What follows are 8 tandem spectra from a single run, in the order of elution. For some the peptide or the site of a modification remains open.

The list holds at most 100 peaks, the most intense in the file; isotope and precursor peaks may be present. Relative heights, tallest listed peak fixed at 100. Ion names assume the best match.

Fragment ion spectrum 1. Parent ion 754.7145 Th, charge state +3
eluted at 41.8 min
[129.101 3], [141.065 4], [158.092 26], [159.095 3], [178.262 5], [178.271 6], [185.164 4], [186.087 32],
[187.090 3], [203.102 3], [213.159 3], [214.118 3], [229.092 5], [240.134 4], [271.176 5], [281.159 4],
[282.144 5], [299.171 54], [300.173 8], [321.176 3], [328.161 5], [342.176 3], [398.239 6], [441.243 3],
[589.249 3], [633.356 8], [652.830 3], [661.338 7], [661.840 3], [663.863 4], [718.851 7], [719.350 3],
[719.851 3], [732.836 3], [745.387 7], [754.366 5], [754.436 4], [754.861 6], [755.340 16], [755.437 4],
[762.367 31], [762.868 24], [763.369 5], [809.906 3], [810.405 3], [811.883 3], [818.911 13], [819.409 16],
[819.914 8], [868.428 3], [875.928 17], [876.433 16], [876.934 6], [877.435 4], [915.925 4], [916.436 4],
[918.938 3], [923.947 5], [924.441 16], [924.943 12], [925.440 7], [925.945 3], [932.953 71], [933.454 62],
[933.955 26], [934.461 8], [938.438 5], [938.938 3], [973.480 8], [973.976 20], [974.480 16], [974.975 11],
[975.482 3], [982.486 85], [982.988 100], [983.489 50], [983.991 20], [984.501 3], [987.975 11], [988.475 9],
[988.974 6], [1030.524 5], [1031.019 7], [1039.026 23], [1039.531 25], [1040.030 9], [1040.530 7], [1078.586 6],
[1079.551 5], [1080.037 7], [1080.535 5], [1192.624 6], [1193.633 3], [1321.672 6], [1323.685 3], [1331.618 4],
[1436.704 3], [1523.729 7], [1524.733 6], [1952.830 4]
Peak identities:
| m/z | ion |
|---|---|
| 129.101 | y1-H2O |
| 158.092 | a2 |
| 159.095 | a2 isotope |
| 185.164 | internal IV-CO |
| 186.087 | b2 |
| 187.090 | b2 isotope |
| 203.102 | internal TT |
| 213.159 | internal IV |
| 214.118 | internal VN |
| 229.092 | internal NN |
| 271.176 | a3 |
| 281.159 | b3-H2O |
| 282.144 | b3-NH3 |
| 299.171 | b3 |
| 300.173 | b3 isotope |
| 321.176 | y3 |
| 328.161 | internal VNN |
| 342.176 | internal NNL |
| 398.239 | b4 |
| 441.243 | internal IVNN |
| 633.356 | y6 |
| 652.830 | y12-NH3++ |
| 661.338 | y12++ |
| 661.840 | y12++ isotope |
| 718.851 | y13++ |
| 719.350 | y13++ isotope |
| 719.851 | y13++ 2nd isotope |
| 762.367 | y14++ |
| 762.868 | y14++ isotope |
| 763.369 | y14++ 2nd isotope |
| 809.906 | y15-H2O++ |
| 810.405 | y15-H2O++ isotope |
| 818.911 | y15++ |
| 819.409 | y15++ isotope |
| 819.914 | y15++ 2nd isotope |
| 875.928 | y16++ |
| 876.433 | y16++ isotope |
| 876.934 | y16++ 2nd isotope |
| 877.435 | y16++ 3rd isotope |
| 923.947 | y17-H2O++ |
| 924.441 | b9-NH3 |
| 925.440 | b9-NH3 isotope |
| 932.953 | y17++ |
| 933.454 | y17++ isotope |
| 933.955 | y17++ 2nd isotope |
| 934.461 | y17++ 3rd isotope |
| 973.480 | y18-H2O++ |
| 973.976 | y18-NH3++ |
| 974.480 | y18-NH3++ isotope |
| 974.975 | y18-NH3++ 2nd isotope |
| 975.482 | y18-NH3++ 3rd isotope |
| 982.486 | y18++ |
| 982.988 | y18++ isotope |
| 983.489 | y18++ 2nd isotope |
| 983.991 | y18++ 3rd isotope |
| 1030.524 | y19-NH3++ |
| 1031.019 | y19-NH3++ isotope |
| 1039.026 | y19++ |
| 1039.531 | y19++ isotope |
| 1040.030 | y19++ 2nd isotope |
| 1040.530 | y19++ 3rd isotope |
| 1078.586 | y10 |
| 1192.624 | y11 |
| 1193.633 | y11 isotope |
| 1321.672 | y12 |
| 1436.704 | y13 |
| 1523.729 | y14 |
| 1524.733 | y14 isotope |
Peptide: NAIVNNLSDENSTTRPSKSSK
Match probability: 99%
Runners-up: none
Calculated mass: 2261.1248 Da | Protein's organism: Saccharomyces cerevisiae | Stretches of unproven order: N1-A2, S12-R15, P16-K18, S19-K21

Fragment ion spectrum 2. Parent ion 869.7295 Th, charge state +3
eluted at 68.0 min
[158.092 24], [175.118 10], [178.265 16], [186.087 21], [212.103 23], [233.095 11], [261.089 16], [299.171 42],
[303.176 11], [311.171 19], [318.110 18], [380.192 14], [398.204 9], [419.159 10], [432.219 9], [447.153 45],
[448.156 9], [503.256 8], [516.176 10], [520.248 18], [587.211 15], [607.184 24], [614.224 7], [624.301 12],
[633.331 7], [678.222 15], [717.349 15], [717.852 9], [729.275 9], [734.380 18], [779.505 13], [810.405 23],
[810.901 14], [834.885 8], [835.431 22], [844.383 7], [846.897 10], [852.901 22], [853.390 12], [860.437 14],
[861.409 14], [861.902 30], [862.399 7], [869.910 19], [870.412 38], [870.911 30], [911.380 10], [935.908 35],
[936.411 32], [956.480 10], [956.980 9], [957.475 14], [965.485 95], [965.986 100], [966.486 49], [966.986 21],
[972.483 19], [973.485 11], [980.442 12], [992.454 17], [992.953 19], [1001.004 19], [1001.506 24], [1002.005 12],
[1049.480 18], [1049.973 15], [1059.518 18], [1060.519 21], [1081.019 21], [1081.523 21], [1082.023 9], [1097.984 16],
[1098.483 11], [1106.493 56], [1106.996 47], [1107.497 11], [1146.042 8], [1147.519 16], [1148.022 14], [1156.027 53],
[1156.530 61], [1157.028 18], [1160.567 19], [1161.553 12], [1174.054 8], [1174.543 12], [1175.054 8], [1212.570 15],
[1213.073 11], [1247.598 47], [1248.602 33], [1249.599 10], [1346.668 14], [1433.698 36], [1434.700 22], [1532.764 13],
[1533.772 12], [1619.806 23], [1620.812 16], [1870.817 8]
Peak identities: no assignments
Peptide: none found

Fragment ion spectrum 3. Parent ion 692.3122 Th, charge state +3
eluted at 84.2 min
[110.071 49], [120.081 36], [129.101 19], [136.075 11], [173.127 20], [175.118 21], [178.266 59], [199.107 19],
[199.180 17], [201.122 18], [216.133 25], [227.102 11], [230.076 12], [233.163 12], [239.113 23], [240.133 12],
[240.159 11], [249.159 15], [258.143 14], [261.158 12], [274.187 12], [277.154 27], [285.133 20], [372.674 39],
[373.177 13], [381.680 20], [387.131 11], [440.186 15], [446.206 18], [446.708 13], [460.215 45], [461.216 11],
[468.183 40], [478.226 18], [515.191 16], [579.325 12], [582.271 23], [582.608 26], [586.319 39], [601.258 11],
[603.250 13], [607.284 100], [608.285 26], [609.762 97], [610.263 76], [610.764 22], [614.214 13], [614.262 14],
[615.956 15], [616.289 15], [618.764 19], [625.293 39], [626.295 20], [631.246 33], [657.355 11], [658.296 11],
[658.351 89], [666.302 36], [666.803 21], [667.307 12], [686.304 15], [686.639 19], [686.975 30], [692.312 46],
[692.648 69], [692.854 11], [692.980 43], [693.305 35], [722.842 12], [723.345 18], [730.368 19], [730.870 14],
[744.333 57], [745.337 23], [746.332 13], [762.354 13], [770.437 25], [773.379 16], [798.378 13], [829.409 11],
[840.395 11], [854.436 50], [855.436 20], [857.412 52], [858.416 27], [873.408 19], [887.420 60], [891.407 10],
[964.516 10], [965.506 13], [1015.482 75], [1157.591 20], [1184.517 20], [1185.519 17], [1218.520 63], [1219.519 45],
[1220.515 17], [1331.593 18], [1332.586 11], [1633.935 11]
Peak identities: no assignments
Peptide: unidentified

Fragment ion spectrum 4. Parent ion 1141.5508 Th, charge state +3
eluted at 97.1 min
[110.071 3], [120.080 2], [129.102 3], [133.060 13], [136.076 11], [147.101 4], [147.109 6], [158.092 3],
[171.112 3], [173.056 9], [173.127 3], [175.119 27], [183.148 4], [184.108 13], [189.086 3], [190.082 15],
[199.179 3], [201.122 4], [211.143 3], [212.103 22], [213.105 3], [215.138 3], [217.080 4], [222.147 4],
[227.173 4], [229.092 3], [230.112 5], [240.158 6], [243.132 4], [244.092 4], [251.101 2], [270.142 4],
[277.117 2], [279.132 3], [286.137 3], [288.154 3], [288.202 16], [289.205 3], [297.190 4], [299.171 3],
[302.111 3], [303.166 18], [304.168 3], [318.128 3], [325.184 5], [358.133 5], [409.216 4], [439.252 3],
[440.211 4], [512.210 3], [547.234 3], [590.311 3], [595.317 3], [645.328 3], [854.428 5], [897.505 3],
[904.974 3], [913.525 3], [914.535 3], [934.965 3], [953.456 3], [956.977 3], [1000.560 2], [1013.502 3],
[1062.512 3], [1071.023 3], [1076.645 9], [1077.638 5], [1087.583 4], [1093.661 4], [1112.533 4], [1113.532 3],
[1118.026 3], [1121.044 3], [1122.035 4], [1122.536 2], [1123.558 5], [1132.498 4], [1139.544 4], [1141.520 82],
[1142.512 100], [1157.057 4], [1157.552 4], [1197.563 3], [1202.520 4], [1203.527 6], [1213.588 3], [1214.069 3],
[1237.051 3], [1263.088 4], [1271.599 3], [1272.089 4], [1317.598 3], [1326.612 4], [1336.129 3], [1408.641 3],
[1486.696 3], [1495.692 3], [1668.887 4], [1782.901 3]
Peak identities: no assignments
Peptide: not identified

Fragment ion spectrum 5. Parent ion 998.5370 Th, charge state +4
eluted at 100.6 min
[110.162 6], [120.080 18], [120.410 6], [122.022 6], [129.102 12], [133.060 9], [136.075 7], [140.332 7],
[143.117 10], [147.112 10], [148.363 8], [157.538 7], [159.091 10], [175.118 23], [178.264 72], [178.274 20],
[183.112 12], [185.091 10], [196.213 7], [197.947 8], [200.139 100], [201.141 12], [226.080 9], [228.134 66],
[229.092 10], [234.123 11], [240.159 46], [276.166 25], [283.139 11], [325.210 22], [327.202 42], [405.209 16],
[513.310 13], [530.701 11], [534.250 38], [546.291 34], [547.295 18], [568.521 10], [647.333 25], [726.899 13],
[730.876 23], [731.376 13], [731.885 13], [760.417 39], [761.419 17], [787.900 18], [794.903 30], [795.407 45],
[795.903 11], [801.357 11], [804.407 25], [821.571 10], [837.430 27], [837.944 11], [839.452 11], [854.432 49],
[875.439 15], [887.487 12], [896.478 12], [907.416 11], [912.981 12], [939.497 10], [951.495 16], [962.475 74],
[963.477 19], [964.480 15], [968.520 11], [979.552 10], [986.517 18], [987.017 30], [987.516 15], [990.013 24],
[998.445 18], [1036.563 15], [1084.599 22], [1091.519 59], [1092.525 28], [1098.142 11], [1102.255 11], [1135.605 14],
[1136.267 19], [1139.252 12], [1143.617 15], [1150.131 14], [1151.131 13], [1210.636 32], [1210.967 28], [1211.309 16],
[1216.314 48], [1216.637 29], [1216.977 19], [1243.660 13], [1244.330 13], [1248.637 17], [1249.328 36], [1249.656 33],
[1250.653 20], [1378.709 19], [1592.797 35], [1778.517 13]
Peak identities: no assignments
Peptide: no reliable match

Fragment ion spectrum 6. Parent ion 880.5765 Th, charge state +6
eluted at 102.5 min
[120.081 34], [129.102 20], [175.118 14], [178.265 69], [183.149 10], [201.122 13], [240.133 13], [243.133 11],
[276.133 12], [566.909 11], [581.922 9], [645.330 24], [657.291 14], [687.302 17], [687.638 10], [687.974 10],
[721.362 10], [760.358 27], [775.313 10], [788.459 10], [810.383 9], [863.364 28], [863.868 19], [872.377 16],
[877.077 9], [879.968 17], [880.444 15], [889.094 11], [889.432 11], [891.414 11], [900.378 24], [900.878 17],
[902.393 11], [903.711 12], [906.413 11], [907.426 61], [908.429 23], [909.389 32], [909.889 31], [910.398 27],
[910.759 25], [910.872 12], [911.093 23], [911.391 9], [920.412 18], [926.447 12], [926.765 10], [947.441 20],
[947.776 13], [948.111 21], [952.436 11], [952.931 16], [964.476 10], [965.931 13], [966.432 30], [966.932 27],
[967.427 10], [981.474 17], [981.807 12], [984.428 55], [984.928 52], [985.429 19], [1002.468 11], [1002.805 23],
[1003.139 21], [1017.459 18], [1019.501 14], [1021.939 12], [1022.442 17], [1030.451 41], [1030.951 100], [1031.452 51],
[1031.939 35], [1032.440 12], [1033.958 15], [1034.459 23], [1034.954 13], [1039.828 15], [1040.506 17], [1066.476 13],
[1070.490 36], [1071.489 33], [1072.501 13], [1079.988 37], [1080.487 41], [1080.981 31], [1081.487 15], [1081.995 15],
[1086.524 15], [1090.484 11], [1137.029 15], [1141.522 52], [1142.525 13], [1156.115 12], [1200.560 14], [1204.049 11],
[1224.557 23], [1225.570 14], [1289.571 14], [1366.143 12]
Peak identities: no assignments
Peptide: unassigned

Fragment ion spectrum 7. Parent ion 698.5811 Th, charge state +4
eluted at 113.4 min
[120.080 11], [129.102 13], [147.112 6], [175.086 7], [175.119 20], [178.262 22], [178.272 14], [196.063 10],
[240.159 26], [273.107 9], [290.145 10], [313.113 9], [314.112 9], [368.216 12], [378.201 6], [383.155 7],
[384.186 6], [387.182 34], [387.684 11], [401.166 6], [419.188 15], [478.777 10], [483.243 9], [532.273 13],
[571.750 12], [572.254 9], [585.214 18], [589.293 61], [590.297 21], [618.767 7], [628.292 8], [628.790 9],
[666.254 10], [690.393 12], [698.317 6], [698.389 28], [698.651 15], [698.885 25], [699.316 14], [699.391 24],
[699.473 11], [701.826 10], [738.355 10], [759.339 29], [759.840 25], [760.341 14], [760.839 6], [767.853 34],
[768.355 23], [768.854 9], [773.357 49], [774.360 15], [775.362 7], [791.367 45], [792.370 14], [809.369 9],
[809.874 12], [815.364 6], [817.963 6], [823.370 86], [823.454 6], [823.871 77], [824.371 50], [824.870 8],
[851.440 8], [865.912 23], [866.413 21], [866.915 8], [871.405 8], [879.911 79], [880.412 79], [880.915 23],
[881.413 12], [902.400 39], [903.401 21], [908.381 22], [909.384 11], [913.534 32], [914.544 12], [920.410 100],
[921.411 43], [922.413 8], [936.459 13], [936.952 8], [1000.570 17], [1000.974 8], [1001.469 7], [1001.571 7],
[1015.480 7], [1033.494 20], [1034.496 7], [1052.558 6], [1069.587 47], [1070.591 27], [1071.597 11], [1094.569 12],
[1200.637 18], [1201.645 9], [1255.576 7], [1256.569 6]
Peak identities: no assignments
Peptide: unknown

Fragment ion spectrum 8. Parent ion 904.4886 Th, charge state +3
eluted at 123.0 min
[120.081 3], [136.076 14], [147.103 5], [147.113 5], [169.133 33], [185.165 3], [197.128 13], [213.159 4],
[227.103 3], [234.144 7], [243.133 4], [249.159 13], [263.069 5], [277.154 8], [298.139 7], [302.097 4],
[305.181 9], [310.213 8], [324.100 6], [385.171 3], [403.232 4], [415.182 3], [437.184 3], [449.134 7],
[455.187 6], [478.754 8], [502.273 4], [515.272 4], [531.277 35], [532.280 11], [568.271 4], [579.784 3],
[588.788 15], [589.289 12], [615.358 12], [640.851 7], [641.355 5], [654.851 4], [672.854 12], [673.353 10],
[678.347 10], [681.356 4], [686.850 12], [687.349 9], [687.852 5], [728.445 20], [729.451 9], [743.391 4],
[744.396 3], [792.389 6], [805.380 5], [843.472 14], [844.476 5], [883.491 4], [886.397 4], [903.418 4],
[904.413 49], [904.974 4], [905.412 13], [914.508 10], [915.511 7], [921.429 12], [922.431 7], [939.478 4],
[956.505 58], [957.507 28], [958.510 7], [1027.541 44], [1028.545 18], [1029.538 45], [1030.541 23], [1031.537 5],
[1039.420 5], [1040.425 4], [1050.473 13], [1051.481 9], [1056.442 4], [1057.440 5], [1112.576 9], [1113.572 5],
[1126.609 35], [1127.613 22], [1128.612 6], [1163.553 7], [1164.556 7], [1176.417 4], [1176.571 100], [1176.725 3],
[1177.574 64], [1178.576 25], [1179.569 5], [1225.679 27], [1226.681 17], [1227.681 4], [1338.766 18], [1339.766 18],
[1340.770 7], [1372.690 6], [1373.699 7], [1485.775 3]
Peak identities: no assignments
Peptide: unidentified

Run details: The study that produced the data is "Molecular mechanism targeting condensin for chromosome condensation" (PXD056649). The sample under study is from Saccharomyces cerevisiae. The enzyme used for digestion was trypsin. Spectra were acquired on Orbitrap Fusion Lumos.